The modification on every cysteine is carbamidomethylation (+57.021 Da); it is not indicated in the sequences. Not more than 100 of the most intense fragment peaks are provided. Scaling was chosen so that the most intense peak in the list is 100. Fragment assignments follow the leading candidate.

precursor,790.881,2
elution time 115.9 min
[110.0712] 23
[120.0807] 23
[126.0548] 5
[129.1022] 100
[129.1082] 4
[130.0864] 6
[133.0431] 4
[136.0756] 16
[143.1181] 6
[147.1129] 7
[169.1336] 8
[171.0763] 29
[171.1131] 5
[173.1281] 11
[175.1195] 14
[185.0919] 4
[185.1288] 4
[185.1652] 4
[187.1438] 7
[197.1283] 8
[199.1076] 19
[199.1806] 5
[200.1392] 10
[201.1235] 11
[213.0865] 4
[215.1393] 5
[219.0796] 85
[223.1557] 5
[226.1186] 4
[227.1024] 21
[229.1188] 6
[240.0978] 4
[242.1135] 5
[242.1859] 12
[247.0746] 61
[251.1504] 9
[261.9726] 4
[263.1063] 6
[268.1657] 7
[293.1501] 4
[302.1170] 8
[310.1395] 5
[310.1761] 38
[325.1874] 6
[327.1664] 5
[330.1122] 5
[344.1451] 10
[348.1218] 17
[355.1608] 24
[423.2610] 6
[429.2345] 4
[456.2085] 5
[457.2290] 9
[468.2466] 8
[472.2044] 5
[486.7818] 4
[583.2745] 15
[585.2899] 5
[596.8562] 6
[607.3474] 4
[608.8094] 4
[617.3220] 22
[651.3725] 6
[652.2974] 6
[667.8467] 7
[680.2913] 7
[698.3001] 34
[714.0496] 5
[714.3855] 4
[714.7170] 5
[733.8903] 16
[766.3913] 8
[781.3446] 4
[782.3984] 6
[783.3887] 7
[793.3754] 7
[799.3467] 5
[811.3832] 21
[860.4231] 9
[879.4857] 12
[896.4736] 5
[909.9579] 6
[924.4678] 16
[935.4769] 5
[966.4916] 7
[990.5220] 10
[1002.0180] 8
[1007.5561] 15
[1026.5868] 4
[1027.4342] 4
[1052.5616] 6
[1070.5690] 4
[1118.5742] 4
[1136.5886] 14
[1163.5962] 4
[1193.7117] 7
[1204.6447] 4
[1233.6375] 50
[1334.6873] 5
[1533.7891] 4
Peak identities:
y2: 310.18
y3: 423.26
y5: 651.37
y6: 766.39
y7: 879.49
y9: 1136.59
y10: 1233.64
y10^2+: 617.32
y11: 1334.69
y11^2+: 667.85
b2: 247.07
b3: 348.12
y2-17: 293.15
y8-17: 990.52
y9-18: 1118.57
y10-17^2+: 608.81
b3-18: 330.11
a2: 219.08
int(LDD): 344.15
int(PEQ): 355.16
int(TPEQ): 456.21
int(LDDI): 457.23
int(PEQL): 468.25
int(QLDD): 472.20
int(PEQLD): 583.27
int(PEQLDD): 698.30
imm Y: 136.08
Rank 1: DMTPEQLDDILKY [very high]
Modifications: none; Elemental formula: C69H109N15O25S; Theoretical neutral mass: 1579.7440 Da; Share of listed intensity explained: 42%; Backbone bonds with an ion: 8 of 12; Protein match: Sodium/potassium-transporting ATPase subunit alpha-1 (ATP1A1, Q08DA1); Residues: 670-682; Termini: one end was not made by the enzyme; Residues the ladder does not order: D1-M2, E5-Q6, D9-I10, K12-Y13

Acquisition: Species of origin: Bos taurus. Sample details: material: rod outer segment membranes. Peptides were generated by digestion with trypsin. Spectra from Orbitrap Exploris 480, fragmentation method HCD.